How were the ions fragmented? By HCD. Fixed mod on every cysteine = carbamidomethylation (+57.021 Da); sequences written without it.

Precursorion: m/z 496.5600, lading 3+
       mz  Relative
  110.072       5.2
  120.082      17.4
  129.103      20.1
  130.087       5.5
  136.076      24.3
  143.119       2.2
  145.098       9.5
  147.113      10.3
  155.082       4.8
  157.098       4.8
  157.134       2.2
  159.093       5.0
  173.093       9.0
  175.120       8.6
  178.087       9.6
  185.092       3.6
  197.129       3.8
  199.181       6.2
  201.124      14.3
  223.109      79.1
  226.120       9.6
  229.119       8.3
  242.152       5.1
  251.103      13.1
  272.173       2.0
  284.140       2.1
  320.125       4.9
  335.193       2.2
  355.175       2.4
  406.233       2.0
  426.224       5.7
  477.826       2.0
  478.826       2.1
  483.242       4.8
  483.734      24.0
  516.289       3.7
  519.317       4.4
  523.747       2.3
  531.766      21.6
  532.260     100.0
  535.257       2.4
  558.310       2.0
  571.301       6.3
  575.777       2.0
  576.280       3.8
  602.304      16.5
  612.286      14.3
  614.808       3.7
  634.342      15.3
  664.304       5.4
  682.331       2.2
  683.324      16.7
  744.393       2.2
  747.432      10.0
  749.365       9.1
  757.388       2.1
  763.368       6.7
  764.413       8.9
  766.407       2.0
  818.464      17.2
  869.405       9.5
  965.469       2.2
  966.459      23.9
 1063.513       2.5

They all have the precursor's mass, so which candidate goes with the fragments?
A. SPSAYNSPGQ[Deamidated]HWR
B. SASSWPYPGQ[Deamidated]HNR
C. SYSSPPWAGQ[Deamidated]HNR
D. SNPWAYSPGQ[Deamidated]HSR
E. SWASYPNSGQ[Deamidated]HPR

C - SYSSPPWAGQ[Deamidated]HNR. Matched b and y ion counts: 2 for A, 4 for B, 11 for C, 2 for D and 3 for E.

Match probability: 95%
Assignments:
m/z 110.072: immonium H
m/z 136.076: immonium Y
m/z 157.098: internal-SP-CO
m/z 159.093: immonium W
m/z 175.120: y1
m/z 185.092: internal-SP
m/z 223.109: a2
m/z 251.103: b2
m/z 284.140: internal-PW
m/z 320.125: b3-H2O
m/z 426.224: y3
m/z 483.734: y8 2+
m/z 523.747: y9-NH3 2+
m/z 532.260: y9 2+
m/z 575.777: y10 2+
m/z 612.286: y5
m/z 683.324: y6
m/z 869.405: y7
m/z 966.459: y8
m/z 1063.513: y9